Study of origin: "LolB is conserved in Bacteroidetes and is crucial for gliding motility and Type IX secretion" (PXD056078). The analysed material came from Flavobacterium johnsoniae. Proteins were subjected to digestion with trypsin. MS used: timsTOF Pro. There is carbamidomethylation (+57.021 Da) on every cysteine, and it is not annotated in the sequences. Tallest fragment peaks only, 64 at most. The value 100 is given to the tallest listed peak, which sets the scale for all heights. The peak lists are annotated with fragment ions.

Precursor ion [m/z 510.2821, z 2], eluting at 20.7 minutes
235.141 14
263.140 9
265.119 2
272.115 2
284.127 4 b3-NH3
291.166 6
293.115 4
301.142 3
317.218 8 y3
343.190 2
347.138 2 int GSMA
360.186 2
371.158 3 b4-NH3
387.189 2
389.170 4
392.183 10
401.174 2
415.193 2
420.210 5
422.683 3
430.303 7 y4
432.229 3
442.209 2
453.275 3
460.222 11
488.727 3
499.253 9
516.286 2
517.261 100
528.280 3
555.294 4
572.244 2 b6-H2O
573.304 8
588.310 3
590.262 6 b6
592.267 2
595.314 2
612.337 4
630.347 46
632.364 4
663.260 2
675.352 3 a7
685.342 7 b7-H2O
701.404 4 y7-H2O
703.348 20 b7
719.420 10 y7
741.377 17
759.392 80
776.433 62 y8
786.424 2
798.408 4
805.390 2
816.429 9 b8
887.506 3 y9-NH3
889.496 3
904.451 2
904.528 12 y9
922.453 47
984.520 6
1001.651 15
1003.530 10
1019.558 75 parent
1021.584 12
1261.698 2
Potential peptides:
1) DKGSMAIIGK, probability 99%
Calculated mass: 1018.5481 Da | Mass error: +1.5 ppm | Explained intensity: 33% | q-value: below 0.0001 | Measured neutral mass: 1018.550 Da
Looks chimeric with: VYEIPEGSK [z=2] - 263.140 b2 | 291.166 y3 | 392.183 b3 | 420.210 y4 | 517.261 y5 | 630.347 y6 | 759.392 y7 | 922.453 y8